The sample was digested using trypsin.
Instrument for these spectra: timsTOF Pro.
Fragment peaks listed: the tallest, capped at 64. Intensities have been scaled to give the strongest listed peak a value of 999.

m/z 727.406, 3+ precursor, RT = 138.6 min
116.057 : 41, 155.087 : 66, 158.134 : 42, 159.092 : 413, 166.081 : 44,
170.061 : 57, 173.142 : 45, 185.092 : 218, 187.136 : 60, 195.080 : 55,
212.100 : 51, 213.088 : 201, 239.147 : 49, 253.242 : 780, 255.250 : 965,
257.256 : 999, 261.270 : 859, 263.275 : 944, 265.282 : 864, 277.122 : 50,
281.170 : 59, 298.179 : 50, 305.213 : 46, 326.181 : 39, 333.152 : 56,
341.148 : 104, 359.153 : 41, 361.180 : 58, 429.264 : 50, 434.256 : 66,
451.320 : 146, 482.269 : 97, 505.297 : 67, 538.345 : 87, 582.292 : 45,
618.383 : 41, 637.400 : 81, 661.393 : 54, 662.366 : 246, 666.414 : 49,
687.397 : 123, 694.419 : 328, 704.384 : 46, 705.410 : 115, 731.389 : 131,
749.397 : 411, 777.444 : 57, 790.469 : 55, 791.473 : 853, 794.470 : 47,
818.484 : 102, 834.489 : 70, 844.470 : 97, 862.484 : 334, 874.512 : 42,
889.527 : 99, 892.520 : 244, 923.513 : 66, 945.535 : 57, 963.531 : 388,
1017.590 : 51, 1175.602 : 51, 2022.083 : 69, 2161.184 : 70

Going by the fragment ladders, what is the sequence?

Neutral precursor mass: 2179.196 Da, from m/z 727.406 at charge 3+.

For the y series, read from the C-terminus and start from water plus a proton (19.018):
y1 451.320: +432.302 = K(+304.21)
y2 637.400: +186.080 = W
y3 694.419: +57.019 = G
y4 791.473: +97.054 = P
y5 892.520: +101.047 = T
Between the last y ion and the whole peptide (MH+): 1287.68 = residues left unassigned

Reading from the N-terminal end, the b series starts at a proton (1.007):
b1 434.256: +433.249 = E with the terminal +304.21
b3 662.366: +228.110 = a gap that may be D + L/I, or E + V, or M + P (this step gives no order)
b4 749.397: +87.031 = S
b5 862.484: +113.087 = L/I
b6 963.531: +101.047 = T
b8 1175.602: +212.071 = a gap that may be D + P (this step gives no order)

Between the cleavages of b 1175.602 and y 892.520, by the precursor mass: 113.09 = L/I

Together the steps give (tmtpro)-E[gap 228.110]SLT[gap 212.071]LTPGWK(tmtpro), with each open stretch written as its mass. L is written for L/I.

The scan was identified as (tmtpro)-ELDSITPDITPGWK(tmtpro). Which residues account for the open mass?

The gap of 228.110 is LD, calculated 228.111.
The gap of 212.071 is PD, calculated 212.080.
The whole peptide comes to 2179.202 Da, against 2179.196 measured.

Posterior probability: 0.99
Explained peaks: 451.320 y1 +K(tmtpro); 637.400 y2 +W; 694.419 y3 +G; 791.473 y4 +P; 892.520 y5 +T; 434.256 b1 +(tmtpro)-E; 662.366 b3 +LD; 749.397 b4 +S; 862.484 b5 +I; 963.531 b6 +T; 1175.602 b8 +PD; 874.512 y5-H2O; 731.389 b4-H2O; 844.470 b5-H2O; 834.489 a5; 159.092 imm W; 305.213 tag ion